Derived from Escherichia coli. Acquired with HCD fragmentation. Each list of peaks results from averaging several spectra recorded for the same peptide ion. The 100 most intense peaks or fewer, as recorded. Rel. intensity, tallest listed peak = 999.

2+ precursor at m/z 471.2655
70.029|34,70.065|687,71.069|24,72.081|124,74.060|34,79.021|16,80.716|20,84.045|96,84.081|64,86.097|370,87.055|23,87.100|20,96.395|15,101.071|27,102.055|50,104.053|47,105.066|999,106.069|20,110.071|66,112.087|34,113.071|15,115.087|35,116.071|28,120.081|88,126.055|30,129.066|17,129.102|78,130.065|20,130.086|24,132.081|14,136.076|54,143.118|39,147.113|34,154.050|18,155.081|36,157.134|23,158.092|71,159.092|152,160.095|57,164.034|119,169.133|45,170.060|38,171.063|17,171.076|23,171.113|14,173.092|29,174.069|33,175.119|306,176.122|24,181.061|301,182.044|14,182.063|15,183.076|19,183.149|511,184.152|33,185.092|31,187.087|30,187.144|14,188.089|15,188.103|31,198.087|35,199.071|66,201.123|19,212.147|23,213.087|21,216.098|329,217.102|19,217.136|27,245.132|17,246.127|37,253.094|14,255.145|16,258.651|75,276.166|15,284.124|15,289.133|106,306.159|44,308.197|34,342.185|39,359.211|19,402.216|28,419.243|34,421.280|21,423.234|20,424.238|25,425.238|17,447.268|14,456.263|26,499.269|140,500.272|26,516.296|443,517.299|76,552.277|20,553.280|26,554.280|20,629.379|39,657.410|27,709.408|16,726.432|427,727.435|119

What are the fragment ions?
mz,ion
175.119,y(1) +R
306.159,y(2) +M
419.243,y(3) +L
516.296,y(4) +P
258.651,y(4)(2+)
629.379,y(5) +L
726.432,y(6) +P
216.098,b(2) +SQ
158.092,y(1)-17
289.133,y(2)-17
402.216,y(3)-17
499.269,y(4)-17
709.408,y(6)-17
198.087,b(2)-18
199.071,b(2)-17
188.103,a(2)
217.136,LM-28 internal
245.132,LM internal
308.197,PLP internal
342.185,PLM internal
421.280,PLPL internal
70.065,immonium P
84.045,immonium Q-17
86.097,immonium L/I
101.071,immonium Q
104.053,immonium M
112.087,immonium R-17
71.069,immonium P M+1
87.100,immonium L/I M+1
176.122,y(1) M+1
217.102,b(2) M+1
500.272,y(4)-17 M+1
517.299,y(4) M+1
727.435,y(6) M+1

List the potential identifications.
{"SQPLPLMR": "firm, 99%"}

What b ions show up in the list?
b2.

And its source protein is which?
Thiosulfate sulfurtransferase YgaP (ygaP, P55734), residues 108 to 115.

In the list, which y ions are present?
y1, y2, y3, y4, y5 and y6.

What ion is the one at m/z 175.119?
m/z 175.119 is assigned as y(1), that is, the last residue (R), charge 1+.